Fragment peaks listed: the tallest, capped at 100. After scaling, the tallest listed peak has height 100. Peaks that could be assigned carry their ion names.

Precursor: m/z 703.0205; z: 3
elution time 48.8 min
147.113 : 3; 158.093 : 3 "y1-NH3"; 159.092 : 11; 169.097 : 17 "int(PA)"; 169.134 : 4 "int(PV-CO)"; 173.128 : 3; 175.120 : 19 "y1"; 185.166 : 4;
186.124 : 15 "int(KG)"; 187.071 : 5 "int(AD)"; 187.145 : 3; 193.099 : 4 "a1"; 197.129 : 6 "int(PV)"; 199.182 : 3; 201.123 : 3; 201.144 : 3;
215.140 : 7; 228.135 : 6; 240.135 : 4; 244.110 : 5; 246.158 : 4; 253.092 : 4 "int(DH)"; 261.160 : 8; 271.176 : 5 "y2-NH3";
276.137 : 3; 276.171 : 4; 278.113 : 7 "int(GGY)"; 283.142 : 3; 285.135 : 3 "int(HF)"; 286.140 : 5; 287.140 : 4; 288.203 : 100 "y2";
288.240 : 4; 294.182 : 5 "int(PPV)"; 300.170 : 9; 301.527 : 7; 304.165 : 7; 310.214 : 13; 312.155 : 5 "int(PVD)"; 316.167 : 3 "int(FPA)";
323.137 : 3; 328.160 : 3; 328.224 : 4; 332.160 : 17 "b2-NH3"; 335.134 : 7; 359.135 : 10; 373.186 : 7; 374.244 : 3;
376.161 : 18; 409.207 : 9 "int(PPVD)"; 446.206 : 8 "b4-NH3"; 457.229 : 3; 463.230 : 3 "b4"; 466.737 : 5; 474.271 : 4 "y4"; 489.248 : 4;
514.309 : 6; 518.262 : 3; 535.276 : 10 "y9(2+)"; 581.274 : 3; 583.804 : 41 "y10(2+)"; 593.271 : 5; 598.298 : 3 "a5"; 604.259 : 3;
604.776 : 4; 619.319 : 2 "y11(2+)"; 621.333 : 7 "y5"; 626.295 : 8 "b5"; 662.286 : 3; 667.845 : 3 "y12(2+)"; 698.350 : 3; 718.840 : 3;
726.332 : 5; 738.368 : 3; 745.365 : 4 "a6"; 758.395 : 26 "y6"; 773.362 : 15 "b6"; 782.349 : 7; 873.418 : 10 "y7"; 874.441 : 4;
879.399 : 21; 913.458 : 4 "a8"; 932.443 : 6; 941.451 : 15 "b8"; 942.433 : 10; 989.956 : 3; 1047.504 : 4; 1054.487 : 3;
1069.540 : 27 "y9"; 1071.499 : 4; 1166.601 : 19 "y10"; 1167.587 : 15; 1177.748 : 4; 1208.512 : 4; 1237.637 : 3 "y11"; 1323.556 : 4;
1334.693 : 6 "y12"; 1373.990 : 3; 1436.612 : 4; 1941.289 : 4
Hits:
  [Carbamidomethyl]-YKGGYFPAPPVDHFADLR (0.60)
  YK[Carbamidomethyl]GGYFPAPPVDHFADLR (0.15)
Observed mass: 2106.040 Da

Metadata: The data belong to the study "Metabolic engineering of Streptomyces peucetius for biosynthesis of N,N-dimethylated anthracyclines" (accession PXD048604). Origin (species): Streptomyces peucetius subsp. caesius. For digestion, trypsin was used. Acquisition: HCD on Q Exactive HF.